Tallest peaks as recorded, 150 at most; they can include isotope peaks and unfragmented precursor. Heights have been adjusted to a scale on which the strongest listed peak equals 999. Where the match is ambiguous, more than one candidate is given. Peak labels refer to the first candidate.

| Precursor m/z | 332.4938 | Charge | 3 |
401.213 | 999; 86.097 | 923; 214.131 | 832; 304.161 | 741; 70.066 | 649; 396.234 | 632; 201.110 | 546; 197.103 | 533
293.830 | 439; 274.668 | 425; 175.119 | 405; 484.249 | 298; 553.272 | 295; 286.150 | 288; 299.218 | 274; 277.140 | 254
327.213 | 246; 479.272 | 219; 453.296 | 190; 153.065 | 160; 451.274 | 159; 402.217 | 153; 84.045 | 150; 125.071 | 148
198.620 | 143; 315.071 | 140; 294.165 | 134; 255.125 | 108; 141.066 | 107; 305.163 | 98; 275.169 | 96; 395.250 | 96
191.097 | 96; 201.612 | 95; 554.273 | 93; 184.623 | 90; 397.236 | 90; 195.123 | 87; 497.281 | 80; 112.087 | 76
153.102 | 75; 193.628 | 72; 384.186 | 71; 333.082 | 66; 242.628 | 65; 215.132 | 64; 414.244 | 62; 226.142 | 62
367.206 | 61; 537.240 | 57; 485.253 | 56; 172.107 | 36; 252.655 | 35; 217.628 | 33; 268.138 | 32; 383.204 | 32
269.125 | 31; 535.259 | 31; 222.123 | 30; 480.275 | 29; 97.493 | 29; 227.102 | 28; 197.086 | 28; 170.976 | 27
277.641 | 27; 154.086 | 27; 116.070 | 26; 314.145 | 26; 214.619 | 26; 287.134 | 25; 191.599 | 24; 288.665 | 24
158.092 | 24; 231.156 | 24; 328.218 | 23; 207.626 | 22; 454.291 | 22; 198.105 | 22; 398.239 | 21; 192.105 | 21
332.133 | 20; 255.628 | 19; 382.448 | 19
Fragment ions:
| m/z | ion |
|---|---|
| 175.119 | y1 |
| 304.161 | y2 |
| 401.213 | y3 |
| 201.110 | y3(2+) |
| 214.131 | b2 |
| 327.213 | b3 |
| 414.244 | b4 |
| 207.626 | b4(2+) |
| 158.092 | y1-NH3 |
| 286.150 | y2-H2O |
| 287.134 | y2-NH3 |
| 383.204 | y3-H2O |
| 384.186 | y3-NH3 |
| 192.105 | y3-H2O(2+) |
| 484.249 | y4-H3PO4 |
| 242.628 | y4-H3PO4(2+) |
| 197.103 | b2-NH3 |
| 396.234 | b4-H2O |
| 198.620 | b4-H2O(2+) |
| 497.281 | b5-H3PO4 |
| 299.218 | a3 |
| 227.102 | internal PE |
| 70.066 | imm. P |
| 84.045 | imm. E-H2O |
| 86.097 | imm. L/I |
| 112.087 | imm. R-NH3 |
| 198.105 | b2-NH3 M+1 |
| 201.612 | y3(2+) M+1 |
| 215.132 | b2 M+1 |
| 305.163 | y2 M+1 |
| 328.218 | b3 M+1 |
| 397.236 | b4-H2O M+1 |
| 398.239 | b4-H2O M+2 |
| 402.217 | y3 M+1 |
| 485.253 | y4-H3PO4 M+1 |
Likeliest peptide: GRIST(ph)PER (98%)
PTMs: phosphorylation on T5
Formula: C37H67N14O16P
Monoisotopic mass: 994.4597 Da
Matched intensity: 67%
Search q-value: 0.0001

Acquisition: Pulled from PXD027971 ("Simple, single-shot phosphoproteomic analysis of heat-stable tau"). The study covers Macaca mulatta and Rattus norvegicus. Conditions of this sample: material: dorsolateral prefrontal cortex; time: 28.6 years of age; age group: aged; extract: heat-stable fraction, TiO2 phosphopeptide enrichment. Protease used: trypsin. The instrument used was Q Exactive.